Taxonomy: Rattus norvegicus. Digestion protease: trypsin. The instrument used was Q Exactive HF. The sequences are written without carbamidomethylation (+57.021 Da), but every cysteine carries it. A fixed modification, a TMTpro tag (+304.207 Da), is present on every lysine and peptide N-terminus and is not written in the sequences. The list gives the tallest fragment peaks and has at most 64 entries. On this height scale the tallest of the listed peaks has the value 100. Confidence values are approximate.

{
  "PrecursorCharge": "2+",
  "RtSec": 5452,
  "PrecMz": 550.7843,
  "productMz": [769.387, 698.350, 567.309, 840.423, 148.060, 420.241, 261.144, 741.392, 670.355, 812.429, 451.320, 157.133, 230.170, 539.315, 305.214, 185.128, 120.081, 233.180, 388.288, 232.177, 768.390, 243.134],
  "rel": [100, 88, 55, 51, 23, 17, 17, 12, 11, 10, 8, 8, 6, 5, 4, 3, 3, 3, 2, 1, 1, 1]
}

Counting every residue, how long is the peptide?
A total of 7 residues.

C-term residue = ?
The residue is glutamate (E).

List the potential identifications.
DFMAALE (0.99)

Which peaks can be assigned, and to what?
ion	m/z
y1 +E	148.06
y2 +L	261.14
b1 +D	420.24
b2 +F	567.31
b3 +M	698.35
b4 +A	769.39
b5 +A	840.42
y2-H2O	243.13
a2	539.32
a3	670.36
a4	741.39
a5	812.43
int AL-CO	157.13
int AL	185.13
immonium F	120.08
tag ion	305.21

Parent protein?
Microtubule-associated protein 4 (Map4, Q5M7W5), residues 24 to 30.